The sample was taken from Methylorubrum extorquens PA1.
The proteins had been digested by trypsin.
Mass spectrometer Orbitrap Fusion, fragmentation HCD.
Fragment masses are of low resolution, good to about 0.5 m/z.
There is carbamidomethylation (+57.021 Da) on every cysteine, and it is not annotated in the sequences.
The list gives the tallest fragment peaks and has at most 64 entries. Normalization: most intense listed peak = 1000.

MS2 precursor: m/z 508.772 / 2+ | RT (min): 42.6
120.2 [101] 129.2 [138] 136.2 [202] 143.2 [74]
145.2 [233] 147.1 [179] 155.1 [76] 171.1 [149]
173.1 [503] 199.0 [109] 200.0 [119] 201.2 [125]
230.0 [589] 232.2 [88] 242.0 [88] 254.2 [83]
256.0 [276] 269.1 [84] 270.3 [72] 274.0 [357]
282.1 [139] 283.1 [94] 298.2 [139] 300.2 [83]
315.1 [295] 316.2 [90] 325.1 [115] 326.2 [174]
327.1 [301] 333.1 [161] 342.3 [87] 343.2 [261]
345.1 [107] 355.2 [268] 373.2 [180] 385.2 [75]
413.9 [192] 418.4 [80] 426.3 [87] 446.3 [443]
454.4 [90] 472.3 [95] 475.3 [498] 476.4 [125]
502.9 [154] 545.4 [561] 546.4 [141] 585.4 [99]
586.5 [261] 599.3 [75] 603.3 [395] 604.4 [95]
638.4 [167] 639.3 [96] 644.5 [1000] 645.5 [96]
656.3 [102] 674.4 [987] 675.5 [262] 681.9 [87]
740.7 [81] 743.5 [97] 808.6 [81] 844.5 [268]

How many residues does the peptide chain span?
Number of residues: 10.

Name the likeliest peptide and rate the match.
[+43.0058]-EGLAQGGTLK - very likely, 90%

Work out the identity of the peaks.
147.1 = y1, 418.4 = y4, 475.3 = y5, 603.3 = y6, 674.4 = y7, 844.5 = y9, 173.1 = b1, 230.0 = b2, 343.2 = b3, 599.3 = b6, 656.3 = b7, 385.2 = y8-H2O^2, 325.1 = b3-H2O, 638.4 = b7-H2O, 145.2 = a1, 476.4 = y5+i, 604.4 = y6+i, 675.5 = y7+i